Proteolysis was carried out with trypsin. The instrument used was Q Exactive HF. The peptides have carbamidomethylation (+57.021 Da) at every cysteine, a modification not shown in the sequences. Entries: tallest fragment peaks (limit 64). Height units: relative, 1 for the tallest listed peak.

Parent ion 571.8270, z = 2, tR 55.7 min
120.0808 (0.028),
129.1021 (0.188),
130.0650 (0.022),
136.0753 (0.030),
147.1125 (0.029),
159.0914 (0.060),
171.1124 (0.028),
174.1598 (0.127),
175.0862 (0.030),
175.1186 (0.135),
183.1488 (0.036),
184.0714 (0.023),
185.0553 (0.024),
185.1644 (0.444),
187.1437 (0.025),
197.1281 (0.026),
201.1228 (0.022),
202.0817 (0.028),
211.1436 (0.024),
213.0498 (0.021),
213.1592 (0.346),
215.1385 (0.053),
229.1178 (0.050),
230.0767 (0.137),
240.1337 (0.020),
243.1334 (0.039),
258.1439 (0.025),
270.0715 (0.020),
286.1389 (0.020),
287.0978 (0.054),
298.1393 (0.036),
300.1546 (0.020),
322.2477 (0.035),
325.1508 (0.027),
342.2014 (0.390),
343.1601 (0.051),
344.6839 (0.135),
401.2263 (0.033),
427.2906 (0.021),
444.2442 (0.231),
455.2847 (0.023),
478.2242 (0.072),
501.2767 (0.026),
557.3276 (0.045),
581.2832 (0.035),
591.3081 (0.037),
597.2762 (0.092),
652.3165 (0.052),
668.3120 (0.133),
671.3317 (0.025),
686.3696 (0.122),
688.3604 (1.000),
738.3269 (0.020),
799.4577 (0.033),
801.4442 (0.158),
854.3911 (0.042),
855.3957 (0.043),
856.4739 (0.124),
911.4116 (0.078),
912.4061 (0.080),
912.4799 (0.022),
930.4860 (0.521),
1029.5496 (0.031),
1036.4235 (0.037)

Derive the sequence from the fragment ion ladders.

The precursor at m/z 571.8270, charge 2+, has a neutral mass of 1141.639 Da.

y ions read from the C-terminal end; the starting point is water plus a proton (19.018):
y1 175.1186: +156.1008 = R
y ion 478.2242: +303.1056 = a gap of unknown composition
y ion 591.3081: +113.0839 = L/I
y ion 688.3604: +97.0523 = P
y ion 801.4442: +113.0838 = L/I
y ion 930.4860: +129.0418 = E
y ion 1029.5496: +99.0636 = V
Last y -> MH+ (whole peptide): 113.10 = L/I

From a start of one proton (1.007), the b ions read from the N-terminal end:
b2 213.1592: +212.1519 = possibly L/I + V
b3 342.2014: +129.0422 = E
b4 455.2847: +113.0833 = L/I

The steps fix LVELPL<303.1056>R, where a mass stands for residues that they leave open. Each L may be isoleucine.

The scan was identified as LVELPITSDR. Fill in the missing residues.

303.1056 = TSD (calculated 303.107)
The peptide's calculated mass is 1141.634 Da.

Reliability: 0.99
Fragment ions: 175.1186 is y1 | 183.1488 is int. LP-CO | 185.1644 is a2 | 187.1437 is int. IT-CO | 197.1281 is int. IT-H2O | 201.1228 is int. VE-CO | 211.1436 is int. LP | 213.1592 is b2 | 215.1385 is int. IT | 229.1178 is int. VE | 243.1334 is int. EL | 342.2014 is b3 | 344.6839 is y6(2+) | 401.2263 is y7(2+) | 427.2906 is a4 | 455.2847 is b4 | 478.2242 is y4 | 591.3081 is y5 | 671.3317 is y6-NH3 | 688.3604 is y6 | 801.4442 is y7 | 912.4799 is y8-H2O | 930.4860 is y8 | 1029.5496 is y9